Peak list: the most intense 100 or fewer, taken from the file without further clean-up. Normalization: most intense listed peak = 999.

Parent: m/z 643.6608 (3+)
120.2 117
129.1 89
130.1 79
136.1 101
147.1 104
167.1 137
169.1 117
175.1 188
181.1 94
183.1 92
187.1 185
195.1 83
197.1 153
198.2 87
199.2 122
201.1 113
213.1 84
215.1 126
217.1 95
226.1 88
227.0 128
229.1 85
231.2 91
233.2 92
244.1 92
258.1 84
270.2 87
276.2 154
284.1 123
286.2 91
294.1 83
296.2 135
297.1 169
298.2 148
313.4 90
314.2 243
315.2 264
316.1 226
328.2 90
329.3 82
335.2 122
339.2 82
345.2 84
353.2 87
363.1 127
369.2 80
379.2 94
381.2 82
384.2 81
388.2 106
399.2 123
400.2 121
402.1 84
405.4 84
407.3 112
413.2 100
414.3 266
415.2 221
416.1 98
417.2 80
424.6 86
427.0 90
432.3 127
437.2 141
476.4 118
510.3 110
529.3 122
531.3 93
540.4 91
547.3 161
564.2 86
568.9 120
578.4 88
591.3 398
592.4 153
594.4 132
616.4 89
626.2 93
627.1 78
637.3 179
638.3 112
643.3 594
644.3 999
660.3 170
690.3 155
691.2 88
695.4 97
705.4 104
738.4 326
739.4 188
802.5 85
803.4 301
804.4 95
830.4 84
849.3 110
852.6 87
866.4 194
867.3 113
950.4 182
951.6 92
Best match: LRS(ph)PGVLFLQFGEETR
Probability correct: 99%
PTMs: phosphorylation on S3 | Monoisotopic mass: 1927.9557 Da | Matched intensity: 27% | Bonds covered: 10 of 15 | Protein match: SRC kinase signaling inhibitor 1 (Srcin1, Q9QWI6) | Observed mass: 1927.961 Da | Order taken from the database: L1-R2, P4-V6, F11-E13
Assignments: 591.3 y5 or b5; 738.4 y6; 803.4 b7; 866.4 y7; 739.4 y6+i; 175.1 y1; 950.4 b8; 690.3 b6; 276.2 y2; 437.2 b3; 296.2 b5(2+) or y5(2+); 120.2 F immonium; 867.3 y7+i; 849.3 y7-NH3; 388.2 y3-NH3; 705.4 b7-H3PO4; 804.4 b7+i; 951.6 b8+i; 427.0 b8-H3PO4(2+); 691.2 b6+i; 852.6 b8-H3PO4; 270.2 b2; 405.4 y3; 830.4 y14(2+); 339.2 b3-H3PO4

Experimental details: Organism of origin: Mus musculus. The instrument used was Orbitrap Fusion Lumos. Fragment m/z values are accurate only to about 0.5.